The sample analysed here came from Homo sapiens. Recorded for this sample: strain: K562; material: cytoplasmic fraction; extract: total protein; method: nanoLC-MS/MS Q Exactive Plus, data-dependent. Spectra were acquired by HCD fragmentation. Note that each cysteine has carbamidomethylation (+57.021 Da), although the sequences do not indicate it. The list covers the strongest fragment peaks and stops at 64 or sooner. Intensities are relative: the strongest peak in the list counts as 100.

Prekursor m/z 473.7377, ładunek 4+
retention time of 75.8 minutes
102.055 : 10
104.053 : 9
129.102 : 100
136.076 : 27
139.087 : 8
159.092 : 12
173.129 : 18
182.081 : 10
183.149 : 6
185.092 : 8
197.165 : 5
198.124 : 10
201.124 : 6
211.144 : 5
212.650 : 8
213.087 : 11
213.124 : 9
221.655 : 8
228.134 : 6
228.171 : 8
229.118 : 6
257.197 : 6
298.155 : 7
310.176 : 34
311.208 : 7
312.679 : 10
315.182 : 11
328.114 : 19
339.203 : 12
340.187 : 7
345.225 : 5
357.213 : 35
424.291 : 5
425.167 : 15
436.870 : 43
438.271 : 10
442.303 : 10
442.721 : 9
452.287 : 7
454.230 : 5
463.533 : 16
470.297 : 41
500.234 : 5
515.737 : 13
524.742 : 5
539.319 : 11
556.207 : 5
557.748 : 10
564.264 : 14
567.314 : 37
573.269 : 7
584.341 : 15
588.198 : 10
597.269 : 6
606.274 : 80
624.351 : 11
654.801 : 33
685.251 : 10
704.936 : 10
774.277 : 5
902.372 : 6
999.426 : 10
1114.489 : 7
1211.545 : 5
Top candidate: KVEINPPDDMEWKKY
Confidence: high, 99%
Lower-ranked matches: none
Mods: none
Chemical formula: C86H130N20O26S
Error: +1.6 ppm
Explained intensity: 69%
Protein: Protein SGT1 homolog (SUGT1, Q9Y2Z0)
Species: Homo sapiens
Measured neutral mass: 1890.922 Da
Order not fixed by the main ion series: K1-V2, M10-E11
Identified fragments:
182.081,y1
310.176,y2
438.271,y3
624.351,y4
312.679,y4++
442.721,y6++
500.234,y7++
1114.489,y8
557.748,y8++
1211.545,y9
606.274,y9++
654.801,y10++
436.870,y10+++
228.171,b2
357.213,b3
470.297,b4
584.341,b5
597.269,y9-H2O++
211.144,b2-NH3
339.203,b3-H2O
340.187,b3-NH3
452.287,b4-H2O
567.314,b5-NH3
442.303,a4
185.092,int PD-CO
201.124,int VE-CO
213.087,int PD
228.134,int IN
229.118,int VE
257.197,int KK
315.182,int WK
328.114,int PDD
425.167,int PPDD
454.230,int EINP
556.207,int PPDDM
588.198,int PDDME
685.251,int PPDDME
774.277,int PDDMEW
102.055,imm. E
104.053,imm. M
136.076,imm. Y
159.092,imm. W